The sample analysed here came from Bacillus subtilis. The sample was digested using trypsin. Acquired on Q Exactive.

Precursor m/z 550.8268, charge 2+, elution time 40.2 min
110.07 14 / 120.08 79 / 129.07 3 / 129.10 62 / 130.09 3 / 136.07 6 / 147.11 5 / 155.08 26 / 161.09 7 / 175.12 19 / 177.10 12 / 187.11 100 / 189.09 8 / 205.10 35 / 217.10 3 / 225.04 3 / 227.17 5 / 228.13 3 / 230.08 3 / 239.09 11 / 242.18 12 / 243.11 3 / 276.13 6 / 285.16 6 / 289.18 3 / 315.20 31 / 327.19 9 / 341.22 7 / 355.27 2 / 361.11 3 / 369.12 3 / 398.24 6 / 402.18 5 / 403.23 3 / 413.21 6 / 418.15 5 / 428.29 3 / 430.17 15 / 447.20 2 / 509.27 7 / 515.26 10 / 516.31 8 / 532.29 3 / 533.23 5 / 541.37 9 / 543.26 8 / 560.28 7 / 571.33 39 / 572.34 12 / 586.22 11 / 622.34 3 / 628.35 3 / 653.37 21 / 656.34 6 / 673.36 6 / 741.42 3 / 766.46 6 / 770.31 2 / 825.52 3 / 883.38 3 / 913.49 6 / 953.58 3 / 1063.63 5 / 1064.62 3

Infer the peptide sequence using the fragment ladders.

Precursor m/z 550.8268, charge 2+, neutral mass 1099.639 Da.

y ladder, starting at 19.018 for water plus a proton, read from the C-terminus:
y2 187.11: +168.09 = perhaps A + P (order unknown)
y3 315.20: +128.09 = K
y4 428.29: +113.09 = L/I
y5 541.37: +113.08 = L/I
y 825.52: +284.15 = perhaps Q + R (order unknown)
y 953.58: +128.06 = perhaps Q, or A + G (order unknown)
Going from the last y ion to the whole peptide (MH+): 147.07 = F

b ladder, read from the N-terminal end, beginning with a proton (1.007):
b2 205.10: +204.09 = perhaps F + G (order unknown)
b3 276.13: +71.03 = A
b5 447.20: +171.07 = perhaps G + N (order unknown)
b6 560.28: +113.08 = L/I
b7 673.36: +113.08 = L/I

b 205.10 plus y 953.58 differs from the neutral mass plus two protons by 57.03 = G

Result: FGA[gap 171.07]LLLK[gap 168.09], incomplete where a mass is shown. L stands for leucine or isoleucine, which have the same mass.

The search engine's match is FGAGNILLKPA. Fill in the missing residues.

GN weighs 171.064, for the gap of 171.07.
PA weighs 168.090, for the gap of 168.09.
Its calculated mass is 1099.639 Da, and the precursor gives 1099.639.

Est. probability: 99%
Peak identities: 120.08 (imm(F)), 129.07 (internal GA), 177.10 (a2), 187.11 (y2), 205.10 (b2), 227.17 (internal IL), 228.13 (internal NI), 242.18 (internal LK), 243.11 (internal AGN), 276.13 (b3), 285.16 (internal GNI), 315.20 (y3), 341.22 (internal NIL), 355.27 (internal LLK), 398.24 (internal GNIL), 428.29 (y4), 430.17 (b5-NH3), 447.20 (b5), 541.37 (y5), 543.26 (b6-NH3), 560.28 (b6), 656.34 (b7-NH3), 673.36 (b7), 825.52 (y8), 953.58 (y10)